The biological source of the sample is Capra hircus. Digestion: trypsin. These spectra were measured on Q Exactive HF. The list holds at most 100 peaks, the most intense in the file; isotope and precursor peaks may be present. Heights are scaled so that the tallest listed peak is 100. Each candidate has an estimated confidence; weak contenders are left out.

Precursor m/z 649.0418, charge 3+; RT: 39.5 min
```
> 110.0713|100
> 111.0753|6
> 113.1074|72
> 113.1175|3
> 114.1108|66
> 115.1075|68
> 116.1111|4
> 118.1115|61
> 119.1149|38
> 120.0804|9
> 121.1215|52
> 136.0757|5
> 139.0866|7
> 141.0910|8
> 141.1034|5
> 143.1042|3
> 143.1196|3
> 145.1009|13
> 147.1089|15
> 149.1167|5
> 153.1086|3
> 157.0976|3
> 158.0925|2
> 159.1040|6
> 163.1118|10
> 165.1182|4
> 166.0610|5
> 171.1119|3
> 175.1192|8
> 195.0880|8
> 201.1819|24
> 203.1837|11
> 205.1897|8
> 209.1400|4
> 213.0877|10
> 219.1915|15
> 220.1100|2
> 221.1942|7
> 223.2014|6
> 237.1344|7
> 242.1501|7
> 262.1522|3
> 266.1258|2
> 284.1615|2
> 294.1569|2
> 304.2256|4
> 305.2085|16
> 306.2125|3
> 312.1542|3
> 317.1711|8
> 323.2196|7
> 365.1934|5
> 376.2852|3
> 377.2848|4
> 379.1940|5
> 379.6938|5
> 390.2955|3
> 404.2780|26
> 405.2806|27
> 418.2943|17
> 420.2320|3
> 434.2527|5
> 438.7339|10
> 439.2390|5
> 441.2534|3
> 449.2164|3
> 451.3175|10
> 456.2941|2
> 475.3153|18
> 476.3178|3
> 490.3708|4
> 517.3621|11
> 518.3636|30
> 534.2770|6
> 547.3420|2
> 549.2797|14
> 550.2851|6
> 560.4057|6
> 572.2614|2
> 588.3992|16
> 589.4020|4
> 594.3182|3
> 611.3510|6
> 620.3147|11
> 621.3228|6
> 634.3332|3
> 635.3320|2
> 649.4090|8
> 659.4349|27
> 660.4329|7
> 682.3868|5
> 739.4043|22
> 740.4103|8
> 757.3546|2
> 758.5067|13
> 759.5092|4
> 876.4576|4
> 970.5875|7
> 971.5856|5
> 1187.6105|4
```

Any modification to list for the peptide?
Yes. The peptide carries the following: an iTRAQ 8-plex tag on the N-terminus, carbamidomethylation on C12 and an iTRAQ 8-plex tag on K13.

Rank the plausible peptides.
(+304.21)-IGIAVPDVHGAC(+57.02)K(+304.21), very strong

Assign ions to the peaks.
y(1) (451.32); y(2) (611.35); y(3) (682.39); y(4) (739.40); y(5) (876.46); y(5)++ (438.73); y(8) (1187.61); y(8)++ (594.32); b(1) (418.29); b(2) (475.32); b(3) (588.40); b(4) (659.43); b(5) (758.51); b(7) (970.59); a(1) (390.30); a(3) (560.41); internal-GIA (242.15); internal-HGA (266.13); internal-VHG (294.16); internal-VPD (312.15); internal-VHGA (365.19); H immonium (110.07); reporter ion (113.11); reporter ion (113.12); reporter ion (114.11); reporter ion (115.11); reporter ion (116.11); reporter ion (118.11); reporter ion (119.11); reporter ion (121.12); H immonium 13C (111.08); y(5)++ 13C (439.24); b(2) 13C (476.32); b(3) 13C (589.40); b(4) 13C (660.43); y(4) 13C (740.41); b(5) 13C (759.51); b(7) 13C (971.59)

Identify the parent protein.
lactoylglutathione lyase (GLO1, A0A8C2RV78), residues 215 to 227.

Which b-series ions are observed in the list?
b1, b2, b3, b4, b5 and b7.